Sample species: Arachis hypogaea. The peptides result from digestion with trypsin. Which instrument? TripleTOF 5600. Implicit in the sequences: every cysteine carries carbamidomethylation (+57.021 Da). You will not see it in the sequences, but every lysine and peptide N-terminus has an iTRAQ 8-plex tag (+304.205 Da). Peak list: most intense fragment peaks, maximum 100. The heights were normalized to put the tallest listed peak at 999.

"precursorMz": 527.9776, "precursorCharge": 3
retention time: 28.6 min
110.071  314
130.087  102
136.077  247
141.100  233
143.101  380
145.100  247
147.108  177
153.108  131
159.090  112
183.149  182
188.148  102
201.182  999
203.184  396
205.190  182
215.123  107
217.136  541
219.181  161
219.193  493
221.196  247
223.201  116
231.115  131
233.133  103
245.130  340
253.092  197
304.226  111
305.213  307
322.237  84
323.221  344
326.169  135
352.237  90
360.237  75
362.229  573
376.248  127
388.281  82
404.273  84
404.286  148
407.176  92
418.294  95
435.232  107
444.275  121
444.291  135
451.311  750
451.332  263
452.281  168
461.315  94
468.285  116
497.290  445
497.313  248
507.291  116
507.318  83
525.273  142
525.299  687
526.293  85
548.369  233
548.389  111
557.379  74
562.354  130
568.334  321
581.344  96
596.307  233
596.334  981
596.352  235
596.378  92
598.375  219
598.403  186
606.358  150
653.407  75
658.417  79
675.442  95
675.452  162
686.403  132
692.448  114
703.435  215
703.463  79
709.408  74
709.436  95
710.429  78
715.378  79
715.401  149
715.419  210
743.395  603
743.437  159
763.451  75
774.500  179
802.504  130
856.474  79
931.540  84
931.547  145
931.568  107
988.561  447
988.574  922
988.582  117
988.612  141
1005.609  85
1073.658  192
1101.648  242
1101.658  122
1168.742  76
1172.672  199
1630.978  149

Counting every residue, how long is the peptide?
8 residues in total.

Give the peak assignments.
y1: 451.31
y2: 598.38
b1: 362.23
b2: 525.30
b3: 596.33
b4: 743.40
b5: 856.47
y2-NH3: 581.34
y3-NH3: 709.41
a2: 497.29
a3: 568.33
a4: 715.40
imm. Y: 136.08

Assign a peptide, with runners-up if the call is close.
GYAFIQFK (99%)

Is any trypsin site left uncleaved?
No site was missed.

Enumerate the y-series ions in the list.
y1 and y2.